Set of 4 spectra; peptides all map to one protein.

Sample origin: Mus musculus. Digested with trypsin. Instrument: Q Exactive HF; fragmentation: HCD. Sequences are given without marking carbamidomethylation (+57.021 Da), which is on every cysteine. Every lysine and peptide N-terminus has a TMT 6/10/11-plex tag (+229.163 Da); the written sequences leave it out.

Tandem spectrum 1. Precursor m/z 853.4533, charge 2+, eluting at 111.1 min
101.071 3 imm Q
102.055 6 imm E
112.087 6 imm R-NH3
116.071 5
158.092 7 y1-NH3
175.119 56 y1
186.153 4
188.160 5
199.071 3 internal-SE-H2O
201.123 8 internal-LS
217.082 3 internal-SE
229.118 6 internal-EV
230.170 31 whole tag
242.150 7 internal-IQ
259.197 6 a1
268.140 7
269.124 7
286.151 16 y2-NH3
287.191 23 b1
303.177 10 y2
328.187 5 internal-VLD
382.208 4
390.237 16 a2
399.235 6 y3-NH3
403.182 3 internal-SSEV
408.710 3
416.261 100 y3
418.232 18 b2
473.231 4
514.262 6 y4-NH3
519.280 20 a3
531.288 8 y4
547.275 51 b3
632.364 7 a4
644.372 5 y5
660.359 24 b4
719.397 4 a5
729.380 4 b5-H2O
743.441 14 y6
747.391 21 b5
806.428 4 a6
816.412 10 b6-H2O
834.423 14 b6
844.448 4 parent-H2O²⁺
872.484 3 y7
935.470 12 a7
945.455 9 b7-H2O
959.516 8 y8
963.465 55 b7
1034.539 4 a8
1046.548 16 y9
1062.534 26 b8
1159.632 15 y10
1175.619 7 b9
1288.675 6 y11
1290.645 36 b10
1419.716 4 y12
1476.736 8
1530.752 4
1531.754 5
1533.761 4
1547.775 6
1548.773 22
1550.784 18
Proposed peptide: GMELSSEVLDIQR
Confidence: 99%
Could also be: none found

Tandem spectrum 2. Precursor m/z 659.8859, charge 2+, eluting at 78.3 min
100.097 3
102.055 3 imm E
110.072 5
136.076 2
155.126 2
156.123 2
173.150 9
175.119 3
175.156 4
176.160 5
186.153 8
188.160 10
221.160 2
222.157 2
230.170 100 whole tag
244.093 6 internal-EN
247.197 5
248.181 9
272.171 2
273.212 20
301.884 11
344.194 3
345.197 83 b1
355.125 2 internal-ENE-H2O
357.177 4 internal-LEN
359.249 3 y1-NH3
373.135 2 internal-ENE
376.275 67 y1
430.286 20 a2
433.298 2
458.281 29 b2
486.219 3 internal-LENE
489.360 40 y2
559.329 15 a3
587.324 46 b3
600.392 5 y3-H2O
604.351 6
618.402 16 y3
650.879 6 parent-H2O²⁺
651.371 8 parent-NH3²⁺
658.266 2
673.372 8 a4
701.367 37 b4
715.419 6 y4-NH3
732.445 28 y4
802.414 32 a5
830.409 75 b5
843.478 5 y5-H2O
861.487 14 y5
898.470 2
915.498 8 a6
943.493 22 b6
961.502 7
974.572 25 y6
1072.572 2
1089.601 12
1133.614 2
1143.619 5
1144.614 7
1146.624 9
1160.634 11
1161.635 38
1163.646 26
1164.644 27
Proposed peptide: DLENEIK
Confidence: 99%
Could also be: none found

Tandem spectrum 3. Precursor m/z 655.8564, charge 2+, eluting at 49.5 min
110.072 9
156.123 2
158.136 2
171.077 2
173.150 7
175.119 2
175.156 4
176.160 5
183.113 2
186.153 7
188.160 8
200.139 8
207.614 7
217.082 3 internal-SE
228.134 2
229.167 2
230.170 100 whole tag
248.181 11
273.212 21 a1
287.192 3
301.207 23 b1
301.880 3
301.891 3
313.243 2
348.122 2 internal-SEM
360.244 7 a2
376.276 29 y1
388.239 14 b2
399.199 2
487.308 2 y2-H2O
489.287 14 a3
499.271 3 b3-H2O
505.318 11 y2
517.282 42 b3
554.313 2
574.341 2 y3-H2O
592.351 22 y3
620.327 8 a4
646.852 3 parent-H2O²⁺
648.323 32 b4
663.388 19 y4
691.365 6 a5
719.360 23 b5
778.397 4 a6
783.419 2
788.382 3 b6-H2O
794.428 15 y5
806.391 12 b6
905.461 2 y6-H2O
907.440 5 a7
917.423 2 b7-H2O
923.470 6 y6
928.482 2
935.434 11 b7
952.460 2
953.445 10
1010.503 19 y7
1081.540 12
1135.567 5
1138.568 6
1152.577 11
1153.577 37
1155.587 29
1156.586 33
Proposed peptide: ASEMASEK
Confidence: 99%
Could also be: none found

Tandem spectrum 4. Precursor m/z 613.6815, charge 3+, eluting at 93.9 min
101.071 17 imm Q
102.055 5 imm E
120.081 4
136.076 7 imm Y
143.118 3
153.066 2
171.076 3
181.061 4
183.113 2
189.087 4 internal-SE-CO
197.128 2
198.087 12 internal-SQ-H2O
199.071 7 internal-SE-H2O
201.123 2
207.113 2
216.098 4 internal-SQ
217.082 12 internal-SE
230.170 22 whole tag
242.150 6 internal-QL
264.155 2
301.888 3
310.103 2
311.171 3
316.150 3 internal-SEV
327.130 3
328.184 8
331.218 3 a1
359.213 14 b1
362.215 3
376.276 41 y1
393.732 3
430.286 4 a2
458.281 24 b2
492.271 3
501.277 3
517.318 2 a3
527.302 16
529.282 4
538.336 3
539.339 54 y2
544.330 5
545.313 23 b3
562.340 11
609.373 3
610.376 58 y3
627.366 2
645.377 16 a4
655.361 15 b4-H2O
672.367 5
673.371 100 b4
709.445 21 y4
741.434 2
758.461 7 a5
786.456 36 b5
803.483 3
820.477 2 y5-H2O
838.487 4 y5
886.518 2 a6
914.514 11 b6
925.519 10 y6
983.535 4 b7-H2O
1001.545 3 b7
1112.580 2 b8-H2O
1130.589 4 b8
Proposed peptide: EVSQLQSEVAYK
Confidence: 99%
Could also be: none found

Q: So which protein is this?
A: Nebulette (Nebl, Q0II04).

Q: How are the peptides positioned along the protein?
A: EVSQLQSEVAYK (116-127), DLENEIK (380-386), GMELSSEVLDIQR (389-401), ASEMASEK (405-412).

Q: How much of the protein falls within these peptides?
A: 40 of the 452 residues, or 9%.